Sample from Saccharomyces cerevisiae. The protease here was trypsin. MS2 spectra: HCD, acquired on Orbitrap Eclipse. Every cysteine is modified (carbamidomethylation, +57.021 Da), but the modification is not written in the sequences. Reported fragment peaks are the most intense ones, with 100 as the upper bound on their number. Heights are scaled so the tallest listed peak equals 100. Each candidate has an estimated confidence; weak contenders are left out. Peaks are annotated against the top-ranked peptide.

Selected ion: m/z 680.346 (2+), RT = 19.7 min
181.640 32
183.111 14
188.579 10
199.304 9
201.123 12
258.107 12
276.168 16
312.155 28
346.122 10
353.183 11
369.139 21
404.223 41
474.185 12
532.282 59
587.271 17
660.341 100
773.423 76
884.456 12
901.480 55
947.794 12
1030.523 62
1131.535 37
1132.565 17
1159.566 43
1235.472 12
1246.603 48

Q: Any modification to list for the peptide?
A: No, none to report.

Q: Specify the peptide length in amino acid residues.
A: The peptide has 12 residues.

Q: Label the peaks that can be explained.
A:
- 276.17: y2 +TR
- 404.22: y4 +GA
- 532.28: y5 +Q
- 660.34: y6 +Q
- 773.42: y7 +L
- 901.48: y8 +Q
- 1030.52: y9 +E
- 1159.57: y10 +E
- 1246.60: y11 +S
- 201.12: b2 +IS
- 587.27: b5 +EEQ
- 884.46: y8-17
- 183.11: b2-18
- 312.16: b3-18
- 258.11: internal-EQ
- 346.12: internal-SEE
- 474.19: internal-SEEQ

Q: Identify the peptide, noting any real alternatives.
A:
#1 ISEEQLQQGATR, 0.99

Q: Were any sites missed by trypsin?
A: No missed sites.